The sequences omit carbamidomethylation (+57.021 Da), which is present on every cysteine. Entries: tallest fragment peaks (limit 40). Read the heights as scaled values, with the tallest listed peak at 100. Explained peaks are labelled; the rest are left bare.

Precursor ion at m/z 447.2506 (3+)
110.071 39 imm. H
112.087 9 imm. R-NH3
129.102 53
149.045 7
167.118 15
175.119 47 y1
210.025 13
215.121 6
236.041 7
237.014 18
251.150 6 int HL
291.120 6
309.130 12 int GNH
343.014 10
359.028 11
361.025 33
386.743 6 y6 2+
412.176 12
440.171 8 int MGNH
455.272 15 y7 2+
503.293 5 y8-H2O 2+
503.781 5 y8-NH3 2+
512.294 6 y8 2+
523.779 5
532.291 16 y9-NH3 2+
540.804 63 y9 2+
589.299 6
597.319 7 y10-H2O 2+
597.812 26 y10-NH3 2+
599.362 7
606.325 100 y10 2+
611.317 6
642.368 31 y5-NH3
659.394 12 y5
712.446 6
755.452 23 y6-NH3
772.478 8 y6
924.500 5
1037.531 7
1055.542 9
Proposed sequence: KMGNHLTNLRR
Certainty: very strong
Chemical formula: C55H98N22O15S | Calculated monoisotopic mass: 1338.7303 Da | Precursor error: -0.2 ppm | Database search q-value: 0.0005 | Measured neutral mass: 1338.730 Da

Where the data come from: Species listed for the study: Acyrthosiphon pisum and Mus musculus. Recorded for this sample: material: tissue membrane protein fraction (pooled TMT mix of six tissues); tmt channels: kidney, heart, brain, liver, brown adipose tissue, white adipose tissue (2 replicates each), tissue mixture; extract: SDC-ACE enriched de-palmitoylated peptides; method: TMTpro labelling, high pH RP fractionation, Orbitrap Exploris 480, HCD; fraction: high pH fraction 03. Cleavage enzyme: trypsin. Fragmentation technique: HCD.